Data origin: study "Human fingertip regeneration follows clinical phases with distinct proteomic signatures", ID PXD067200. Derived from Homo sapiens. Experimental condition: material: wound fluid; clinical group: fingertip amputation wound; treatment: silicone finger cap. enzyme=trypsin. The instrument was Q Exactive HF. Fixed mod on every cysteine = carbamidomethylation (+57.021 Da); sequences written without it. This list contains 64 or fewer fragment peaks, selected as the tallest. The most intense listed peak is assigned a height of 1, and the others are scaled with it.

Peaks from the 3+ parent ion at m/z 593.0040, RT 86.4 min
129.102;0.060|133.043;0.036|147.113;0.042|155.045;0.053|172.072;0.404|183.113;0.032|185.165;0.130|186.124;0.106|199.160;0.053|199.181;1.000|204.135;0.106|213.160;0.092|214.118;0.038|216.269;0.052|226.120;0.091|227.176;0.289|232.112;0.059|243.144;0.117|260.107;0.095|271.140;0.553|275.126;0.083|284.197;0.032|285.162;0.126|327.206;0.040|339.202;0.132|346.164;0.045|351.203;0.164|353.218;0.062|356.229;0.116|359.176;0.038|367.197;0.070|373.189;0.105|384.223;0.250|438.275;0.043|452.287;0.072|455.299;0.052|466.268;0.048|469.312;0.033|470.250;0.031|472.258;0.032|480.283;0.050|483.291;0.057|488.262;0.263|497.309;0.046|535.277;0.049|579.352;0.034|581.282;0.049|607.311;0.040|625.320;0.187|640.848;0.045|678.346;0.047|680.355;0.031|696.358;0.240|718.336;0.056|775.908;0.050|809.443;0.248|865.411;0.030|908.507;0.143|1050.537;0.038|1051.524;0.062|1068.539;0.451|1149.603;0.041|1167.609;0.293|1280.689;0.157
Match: LLGNVLVCVLAHHFGK
Reliability: 0.99
Other possibilities: none found
Modifications: only the fixed ones
Formula: C82H133N23O19S
Backbone bonds with an ion: 13 of 15
Measured neutral mass: 1775.990 Da
What each peak is:
129.102;0.060 = y1-H2O|133.043;0.036 = immonium C(cam)|147.113;0.042 = y1|155.045;0.053 = n/a|172.072;0.404 = int GN|183.113;0.032 = n/a|185.165;0.130 = int VL-CO|186.124;0.106 = y2-H2O|199.160;0.053 = n/a|199.181;1.000 = a2|204.135;0.106 = y2|213.160;0.092 = int VL|214.118;0.038 = int NV|216.269;0.052 = n/a|226.120;0.091 = n/a|227.176;0.289 = b2|232.112;0.059 = int VC-CO|243.144;0.117 = n/a|260.107;0.095 = int VC|271.140;0.553 = int GNV|275.126;0.083 = int HH|284.197;0.032 = b3|285.162;0.126 = n/a|327.206;0.040 = n/a|339.202;0.132 = n/a|346.164;0.045 = int AHH|351.203;0.164 = y3|353.218;0.062 = n/a|356.229;0.116 = n/a|359.176;0.038 = int VCV|367.197;0.070 = n/a|373.189;0.105 = int LVC|384.223;0.250 = int LGNV|438.275;0.043 = n/a|452.287;0.072 = n/a|455.299;0.052 = n/a|466.268;0.048 = n/a|469.312;0.033 = a5|470.250;0.031 = y4-H2O|472.258;0.032 = int VLVC|480.283;0.050 = b5-NH3|483.291;0.057 = n/a|488.262;0.263 = y4|497.309;0.046 = b5|535.277;0.049 = n/a|579.352;0.034 = n/a|581.282;0.049 = n/a|607.311;0.040 = n/a|625.320;0.187 = y5|640.848;0.045 = y11^2|678.346;0.047 = n/a|680.355;0.031 = n/a|696.358;0.240 = y6|718.336;0.056 = n/a|775.908;0.050 = y14^2|809.443;0.248 = y7|865.411;0.030 = n/a|908.507;0.143 = y8|1050.537;0.038 = n/a|1051.524;0.062 = y9-NH3|1068.539;0.451 = y9|1149.603;0.041 = n/a|1167.609;0.293 = y10|1280.689;0.157 = y11